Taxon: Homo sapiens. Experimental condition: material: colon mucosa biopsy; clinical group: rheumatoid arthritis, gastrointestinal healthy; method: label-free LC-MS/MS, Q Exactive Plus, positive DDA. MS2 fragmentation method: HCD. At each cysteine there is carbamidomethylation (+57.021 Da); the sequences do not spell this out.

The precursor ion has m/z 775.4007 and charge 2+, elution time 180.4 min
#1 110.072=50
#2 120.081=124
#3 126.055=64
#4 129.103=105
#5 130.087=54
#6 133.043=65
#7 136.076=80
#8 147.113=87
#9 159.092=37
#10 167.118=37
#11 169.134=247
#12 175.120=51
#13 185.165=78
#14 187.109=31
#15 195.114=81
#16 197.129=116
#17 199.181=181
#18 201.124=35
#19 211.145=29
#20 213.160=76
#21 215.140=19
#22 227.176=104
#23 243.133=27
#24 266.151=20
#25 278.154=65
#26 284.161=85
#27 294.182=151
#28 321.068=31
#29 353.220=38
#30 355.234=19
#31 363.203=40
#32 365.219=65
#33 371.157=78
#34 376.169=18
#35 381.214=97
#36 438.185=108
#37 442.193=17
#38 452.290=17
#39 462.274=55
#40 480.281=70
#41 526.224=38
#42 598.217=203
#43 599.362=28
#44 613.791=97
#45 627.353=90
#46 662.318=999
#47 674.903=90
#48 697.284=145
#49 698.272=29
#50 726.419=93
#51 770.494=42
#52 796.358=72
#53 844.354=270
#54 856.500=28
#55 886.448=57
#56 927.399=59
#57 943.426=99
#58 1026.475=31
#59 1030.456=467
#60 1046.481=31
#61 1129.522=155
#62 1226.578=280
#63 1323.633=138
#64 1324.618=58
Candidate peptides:
1. ILPPVSVFVCCMK (99%)
Mods: only the fixed ones; Calculated mass: 1548.7866 Da; Precursor error: +0.1 ppm; Matched intensity: 76%; Measured neutral mass: 1548.787 Da; Residues the ladder does not order: none
Peak assignments: imm F at 120.081 | y1-18 at 129.103 | y1-17 at 130.087 | imm C(cam) at 133.043 | y1 at 147.113 | internal PP-28 at 167.118 | internal PV-28 at 169.134 | internal VS at 187.109 | internal PP at 195.114 | internal PV at 197.129 | a2 at 199.181 | internal LP at 211.145 | b2 at 227.176 | internal PVS-18 at 266.151 | y2 at 278.154 | internal PVS at 284.161 | internal PPV at 294.182 | internal CC at 321.068 | internal PPVS at 381.214 | y3 at 438.185 | internal PPVSV at 480.281 | y4 at 598.217 | y10^2 at 613.791 | internal PPVSVF at 627.353 | y11^2 at 662.318 | y5 at 697.284 | y6 at 844.354 | y7 at 943.426 | y8 at 1030.456 | y9 at 1129.522 | y10 at 1226.578 | y11 at 1323.633